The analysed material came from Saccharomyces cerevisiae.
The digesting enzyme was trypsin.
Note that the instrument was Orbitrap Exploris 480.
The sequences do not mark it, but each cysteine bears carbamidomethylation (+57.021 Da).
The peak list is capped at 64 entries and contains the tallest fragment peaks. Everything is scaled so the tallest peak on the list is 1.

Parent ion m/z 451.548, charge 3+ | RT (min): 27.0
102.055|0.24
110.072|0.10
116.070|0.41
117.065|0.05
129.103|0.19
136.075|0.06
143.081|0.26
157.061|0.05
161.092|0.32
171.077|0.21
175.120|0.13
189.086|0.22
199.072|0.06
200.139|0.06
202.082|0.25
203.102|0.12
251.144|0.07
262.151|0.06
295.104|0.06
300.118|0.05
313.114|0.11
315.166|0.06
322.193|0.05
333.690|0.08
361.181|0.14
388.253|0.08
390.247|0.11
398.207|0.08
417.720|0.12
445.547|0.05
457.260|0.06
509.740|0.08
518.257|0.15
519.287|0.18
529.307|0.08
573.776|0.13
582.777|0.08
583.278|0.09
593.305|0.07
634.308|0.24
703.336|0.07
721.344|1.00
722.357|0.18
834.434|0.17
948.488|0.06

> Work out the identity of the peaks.
102.055,Imm-E
161.092,a2
171.077,b2-H2O
175.120,y1
189.086,b2
202.082,int(SN)
251.144,y4-H2O²⁺
262.151,y2
300.118,b3-H2O
315.166,int(SNI)
361.181,y6²⁺
390.247,y3
417.720,y7²⁺
445.547,p-H2O³⁺
509.740,y9-NH3²⁺
518.257,y9²⁺
519.287,y4
573.776,y10-H2O²⁺
582.777,y10²⁺
583.278,y10²⁺+i
634.308,y5
703.336,y6-H2O
721.344,y6
834.434,y7
948.488,y8

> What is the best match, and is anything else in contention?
{"STESNISDEKSR": 0.99}